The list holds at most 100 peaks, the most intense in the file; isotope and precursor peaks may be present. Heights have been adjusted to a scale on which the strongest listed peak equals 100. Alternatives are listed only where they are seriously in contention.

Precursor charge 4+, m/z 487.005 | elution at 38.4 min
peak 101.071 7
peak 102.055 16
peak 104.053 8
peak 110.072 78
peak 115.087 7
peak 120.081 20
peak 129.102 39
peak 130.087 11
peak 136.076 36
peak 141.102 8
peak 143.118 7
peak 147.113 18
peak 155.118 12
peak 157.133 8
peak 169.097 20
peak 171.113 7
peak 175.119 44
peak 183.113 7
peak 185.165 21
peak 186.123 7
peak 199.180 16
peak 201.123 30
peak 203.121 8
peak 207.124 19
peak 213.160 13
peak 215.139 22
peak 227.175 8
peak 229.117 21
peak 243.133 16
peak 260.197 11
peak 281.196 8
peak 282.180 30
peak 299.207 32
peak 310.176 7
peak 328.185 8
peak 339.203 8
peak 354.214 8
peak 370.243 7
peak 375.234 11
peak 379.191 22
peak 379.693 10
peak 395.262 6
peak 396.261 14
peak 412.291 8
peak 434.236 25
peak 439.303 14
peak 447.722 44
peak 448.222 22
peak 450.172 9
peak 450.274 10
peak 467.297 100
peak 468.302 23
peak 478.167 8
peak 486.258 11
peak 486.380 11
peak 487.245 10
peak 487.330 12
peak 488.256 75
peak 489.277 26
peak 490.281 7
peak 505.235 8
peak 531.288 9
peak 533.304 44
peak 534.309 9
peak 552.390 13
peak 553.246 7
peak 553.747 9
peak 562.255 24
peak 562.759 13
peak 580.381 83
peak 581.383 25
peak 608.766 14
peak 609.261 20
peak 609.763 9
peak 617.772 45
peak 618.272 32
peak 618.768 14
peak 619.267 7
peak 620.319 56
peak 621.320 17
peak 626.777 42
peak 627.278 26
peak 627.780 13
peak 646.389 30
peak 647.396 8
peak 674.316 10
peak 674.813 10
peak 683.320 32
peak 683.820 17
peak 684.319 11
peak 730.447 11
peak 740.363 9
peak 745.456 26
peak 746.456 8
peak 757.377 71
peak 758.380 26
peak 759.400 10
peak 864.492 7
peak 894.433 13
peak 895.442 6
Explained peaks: 175.119: y1 | 375.234: y3 | 489.277: y4 | 620.319: y5 | 757.377: y6 | 379.191: y6^2+ | 894.433: y7 | 447.722: y7^2+ | 505.235: y8^2+ | 562.255: y9^2+ | 626.777: y10^2+ | 683.320: y11^2+ | 186.123: b2 | 299.207: b3 | 396.261: b4 | 467.297: b5 | 580.381: b6 | 553.246: y9-H2O^2+ | 553.747: y9-NH3^2+ | 617.772: y10-H2O^2+ | 674.316: y11-H2O^2+ | 674.813: y11-NH3^2+ | 169.097: b2-NH3 | 281.196: b3-H2O | 282.180: b3-NH3 | 141.102: b3-H2O^2+ | 450.274: b5-NH3 | 439.303: a5 | 552.390: a6 | 143.118: internal-GI-CO | 171.113: internal-GI | 183.113: internal-SI-H2O | 199.180: internal-LI-CO | 201.123: internal-SI | 215.139: internal-IE-CO | 227.175: internal-LI | 243.133: internal-IE | 339.203: internal-GIPA | 395.262: internal-IPAL | 102.055: Imm-E | 104.053: Imm-M | 110.072: Imm-H | 379.693: y6^2+ iso1 | 448.222: y7^2+ iso1 | 468.302: b5 iso1 | 490.281: y4 iso1 | 562.759: y9^2+ iso1 | 581.383: b6 iso1 | 618.272: y10-H2O^2+ iso1 | 618.768: y10-H2O^2+ iso2 | 619.267: y10-H2O^2+ iso3 | 621.320: y5 iso1 | 627.278: y10^2+ iso1 | 627.780: y10^2+ iso2 | 683.820: y11^2+ iso1 | 684.319: y11^2+ iso2 | 758.380: y6 iso1 | 895.442: y7 iso1
Call: KGIPALIENDHHMNSIR
ID confidence: secure, 99%
Mods: none; Elemental formula: C83H137N27O25S; Explained intensity: 67%; Cleavages seen: 14 of 16; Protein: Glycogen debranching enzyme (AGL, P35573); Residues: 269-285; Protein's organism: Homo sapiens; Precursor neutral mass: 1943.991 Da

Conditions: The sample originates from Homo sapiens. Experimental condition: material: liver tissue; method: LC-MS/MS, Q Exactive HF. Fragmentation mode: HCD.